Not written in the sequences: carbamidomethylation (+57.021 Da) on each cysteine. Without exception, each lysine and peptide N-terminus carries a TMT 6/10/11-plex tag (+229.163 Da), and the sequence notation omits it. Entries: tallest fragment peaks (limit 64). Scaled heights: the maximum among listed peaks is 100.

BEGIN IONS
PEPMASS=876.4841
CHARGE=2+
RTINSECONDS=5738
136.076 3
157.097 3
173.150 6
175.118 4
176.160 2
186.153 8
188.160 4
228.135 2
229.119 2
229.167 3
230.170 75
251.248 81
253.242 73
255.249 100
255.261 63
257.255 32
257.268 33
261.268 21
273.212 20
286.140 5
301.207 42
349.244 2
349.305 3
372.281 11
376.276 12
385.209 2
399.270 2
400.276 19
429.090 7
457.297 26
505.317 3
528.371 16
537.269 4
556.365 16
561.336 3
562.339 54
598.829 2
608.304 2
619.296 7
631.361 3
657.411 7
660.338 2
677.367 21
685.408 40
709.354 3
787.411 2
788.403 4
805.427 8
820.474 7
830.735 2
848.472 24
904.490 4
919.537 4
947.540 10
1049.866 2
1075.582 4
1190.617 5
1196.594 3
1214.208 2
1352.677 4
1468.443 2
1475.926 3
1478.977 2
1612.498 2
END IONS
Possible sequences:
1) AVGVEYVQN(deam)GEK	99%
Calculated mass: 1750.9507 Da; Share of listed intensity explained: 47%; Backbone bonds with an ion: 11 of 11; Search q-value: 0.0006; Observed mass: 1750.954 Da
Fragment assignments: Imm-Y (136.076); tag ion (230.170); a1 (273.212); GVE internal (286.140); b1 (301.207); a2 (372.281); y1 (376.276); VGVE internal (385.209); b2 (400.276); b3 (457.297); y2 (505.317); a4 (528.371); b4 (556.365); y3 (562.339); a5 (657.411); y4-17 (660.338); y4 (677.367); b5 (685.408); y5-18 (787.411); y5-17 (788.403); y5 (805.427); a6 (820.474); b6 (848.472); y6 (904.490); b7 (947.540); b9 (1190.617); y8 (1196.594); y10 (1352.677)

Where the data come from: The sample material stems from Cyprinodon variegatus. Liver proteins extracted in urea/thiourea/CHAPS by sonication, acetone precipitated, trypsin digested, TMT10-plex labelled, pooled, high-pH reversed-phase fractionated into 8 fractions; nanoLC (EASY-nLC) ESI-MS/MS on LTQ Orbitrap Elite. Digest: trypsin. Instrument used: LTQ Orbitrap Elite.